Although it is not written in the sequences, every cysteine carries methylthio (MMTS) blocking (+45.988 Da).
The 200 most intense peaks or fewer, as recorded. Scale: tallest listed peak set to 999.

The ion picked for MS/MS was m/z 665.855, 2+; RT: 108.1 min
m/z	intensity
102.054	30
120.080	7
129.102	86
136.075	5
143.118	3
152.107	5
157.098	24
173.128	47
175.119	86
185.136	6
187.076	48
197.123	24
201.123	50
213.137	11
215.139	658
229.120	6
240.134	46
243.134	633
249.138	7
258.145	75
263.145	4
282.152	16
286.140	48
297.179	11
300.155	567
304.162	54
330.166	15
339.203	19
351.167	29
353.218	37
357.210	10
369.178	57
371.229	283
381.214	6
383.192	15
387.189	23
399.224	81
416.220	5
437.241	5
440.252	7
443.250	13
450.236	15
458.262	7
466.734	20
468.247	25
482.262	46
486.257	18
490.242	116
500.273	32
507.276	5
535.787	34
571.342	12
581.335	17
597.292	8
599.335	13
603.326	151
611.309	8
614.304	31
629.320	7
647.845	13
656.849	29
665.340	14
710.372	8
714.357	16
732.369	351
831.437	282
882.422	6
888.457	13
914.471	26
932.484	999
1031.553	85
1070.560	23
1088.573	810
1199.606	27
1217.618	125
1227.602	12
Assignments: y1 at 175.12, y2 at 304.16, y3 at 490.24, y4 at 603.33, y5 at 732.37, y6 at 831.44, y6++ at 416.22, y7 at 932.48, y8 at 1031.55, y9 at 1088.57, y10 at 1217.62, b2 at 243.13, b3 at 300.16, b4 at 399.22, b5 at 500.27, b6 at 599.34, y5-H2O at 714.36, y7-H2O at 914.47, y8-H2O++ at 507.28, y9-H2O at 1070.56, y9-H2O++ at 535.79, y10-H2O at 1199.61, b4-H2O at 381.21, b5-H2O at 482.26, b6-H2O at 581.34, b7-H2O at 710.37, a2 at 215.14, a4 at 371.23, a6 at 571.34, precursor-H2O++ at 656.85, GV-CO internal at 129.10, GV internal at 157.10, VT-CO internal at 173.13, VT internal at 201.12, VE internal at 229.12, GVT-H2O internal at 240.13, GVT internal at 258.15, EGV internal at 286.14, TVE internal at 330.17, EGVT internal at 387.19, TVEL internal at 443.25, immonium E at 102.05
Possible sequences: {"LEGVTVELWER": "very high, 99%"}
Modifications: none
Formula: C60H95N15O19
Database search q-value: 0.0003
Protein match: Transthyretin-related-1 (ttr-1, G3C8V9)
Position in protein: 35-45
Organism: Heligmosomoides polygyrus
Measured neutral mass: 1329.695 Da

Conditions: Sample species: Heligmosomoides polygyrus bakeri. Sample details: material: excretory-secretory products; time: L4 stage (6 days post infection). Proteins were proteolysed with trypsin. MS used: LTQ Orbitrap Elite.